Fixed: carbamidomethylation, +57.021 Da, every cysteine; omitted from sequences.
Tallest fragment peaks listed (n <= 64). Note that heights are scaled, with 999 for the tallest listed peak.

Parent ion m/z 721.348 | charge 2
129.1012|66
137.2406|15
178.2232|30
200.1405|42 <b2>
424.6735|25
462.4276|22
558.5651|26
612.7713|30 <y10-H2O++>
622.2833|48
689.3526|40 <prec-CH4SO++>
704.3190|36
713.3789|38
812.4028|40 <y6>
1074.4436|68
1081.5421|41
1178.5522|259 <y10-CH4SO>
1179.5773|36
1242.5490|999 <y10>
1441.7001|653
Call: AKPAM(ox)DSFQQFR (confidence 0.60); else another sequence or form (confidence 0.40)
Neutral mass: 1440.681 Da

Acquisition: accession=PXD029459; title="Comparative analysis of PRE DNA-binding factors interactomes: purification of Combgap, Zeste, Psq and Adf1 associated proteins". The sample comes from Drosophila melanogaster. Affinity purification coupled to mass spectrometry was used to identify proteins associated with four Polycomb Response Element DNA-binding factors (Combgap, Psq, Zeste and Adf1) in Drosophila. Nuclear extracts from S2 cells were immunoprecipitated with polyclonal antibodies against each factor or with non-immune rabbit IgG as a control, each in triplicate. Sample details: strain: S2 cells; material: nuclear extract; extract: immunoprecipitation eluate. Proteolytic enzyme: trypsin. The experiment used Orbitrap Fusion Lumos as its mass spectrometer.